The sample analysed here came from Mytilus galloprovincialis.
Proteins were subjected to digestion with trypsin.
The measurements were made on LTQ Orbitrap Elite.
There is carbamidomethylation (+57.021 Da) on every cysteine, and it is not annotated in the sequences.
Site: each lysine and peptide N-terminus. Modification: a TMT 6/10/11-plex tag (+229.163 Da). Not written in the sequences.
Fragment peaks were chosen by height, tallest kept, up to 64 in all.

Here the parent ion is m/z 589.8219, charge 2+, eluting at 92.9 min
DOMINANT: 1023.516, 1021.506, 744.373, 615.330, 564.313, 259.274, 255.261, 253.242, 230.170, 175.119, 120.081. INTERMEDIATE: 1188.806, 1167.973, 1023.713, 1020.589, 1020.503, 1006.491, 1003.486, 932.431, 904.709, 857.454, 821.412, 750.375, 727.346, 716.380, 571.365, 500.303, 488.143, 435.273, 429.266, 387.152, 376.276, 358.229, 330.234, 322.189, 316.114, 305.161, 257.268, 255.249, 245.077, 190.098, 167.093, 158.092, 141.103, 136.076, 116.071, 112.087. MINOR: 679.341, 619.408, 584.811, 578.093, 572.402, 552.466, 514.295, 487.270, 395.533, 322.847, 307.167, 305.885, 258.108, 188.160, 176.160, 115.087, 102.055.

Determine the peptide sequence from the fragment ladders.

Precursor record: m/z 589.8219 | charge 2+ | neutral mass 1177.629 Da.

The y series is read from the C-terminus and starts from water plus a proton (19.018):
y1 175.119: +156.101 = R
y2 322.189: +147.070 = F
y3 435.273: +113.084 = L/I
y4 564.313: +129.040 = E
y5 679.341: +115.028 = D
y6 750.375: +71.034 = A
y7 821.412: +71.037 = A
Mass difference, last y ion to MH+: 357.22 = Q with the terminal +229.16

The b series is read from the N-terminus and starts from a proton (1.007):
b1 358.229: +357.222 = Q with the terminal +229.16
b2 429.266: +71.037 = A
b3 500.303: +71.037 = A
b4 615.330: +115.027 = D
b5 744.373: +129.043 = E
b6 857.454: +113.081 = L/I
The gap from the last b ion to the whole peptide (MH+, less water) is 303.17, which corresponds to a gap that could be F + R

So the match is QAADEIFR, and its mass works out to 1177.629 Da. The ladders do not distinguish L from I.

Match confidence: 0.99
Interpreted peaks:
mz,ion
102.06,imm E
112.09,imm R-NH3
120.08,imm F
158.09,y(1)-NH3
175.12,y(1)
230.17,intact tag
258.11,int(AAD)
305.16,y(2)-NH3
316.11,int(ADE)
322.19,y(2)
330.23,a(1)
358.23,b(1)
387.15,int(AADE)
429.27,b(2)
435.27,y(3)
500.30,b(3)
564.31,y(4)
615.33,b(4)
679.34,y(5)
716.38,a(5)
727.35,b(5)-NH3
744.37,b(5)
750.38,y(6)
821.41,y(7)
857.45,b(6)